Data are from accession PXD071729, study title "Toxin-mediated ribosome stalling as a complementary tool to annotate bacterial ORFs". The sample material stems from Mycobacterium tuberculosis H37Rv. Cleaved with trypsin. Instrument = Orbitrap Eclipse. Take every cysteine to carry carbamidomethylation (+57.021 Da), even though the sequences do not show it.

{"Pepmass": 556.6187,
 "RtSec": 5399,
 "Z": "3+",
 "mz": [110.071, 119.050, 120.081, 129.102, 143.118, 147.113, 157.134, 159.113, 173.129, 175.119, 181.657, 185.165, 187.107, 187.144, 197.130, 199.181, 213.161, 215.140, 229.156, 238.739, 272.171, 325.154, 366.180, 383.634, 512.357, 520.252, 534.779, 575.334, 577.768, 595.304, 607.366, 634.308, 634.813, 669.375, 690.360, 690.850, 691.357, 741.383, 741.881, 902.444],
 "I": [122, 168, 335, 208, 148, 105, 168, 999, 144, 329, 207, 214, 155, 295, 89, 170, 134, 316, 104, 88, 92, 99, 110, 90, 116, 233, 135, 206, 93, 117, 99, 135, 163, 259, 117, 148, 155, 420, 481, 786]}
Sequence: SVTLLDHPDDTWLR
Chance of being right: 99%
Other contenders: nothing close
PTMs: none
Elemental formula: C74H114N20O24
Intensity explained: 63%
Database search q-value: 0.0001
Protein: Probable histone acetyltransferase Rv0428c (Rv0428c, P96274)
Precursor neutral mass: 1666.834 Da
Order not fixed by the main ion series: S1-V2, P8-D9, T11-L13
Fragment ions:
m/z 175.12: y1
m/z 575.33: y4
m/z 690.36: y5
m/z 902.44: y7
m/z 520.25: y8++
m/z 577.77: y9++
m/z 634.31: y10++
m/z 690.85: y11++
m/z 741.38: y12++
m/z 187.11: b2
m/z 159.11: a2
m/z 187.14: int TL-CO
m/z 197.13: int TL-H2O
m/z 215.14: int TL
m/z 366.18: int LDH
m/z 110.07: immonium H
m/z 634.81: y10++ isotope
m/z 691.36: y11++ isotope
m/z 741.88: y12++ isotope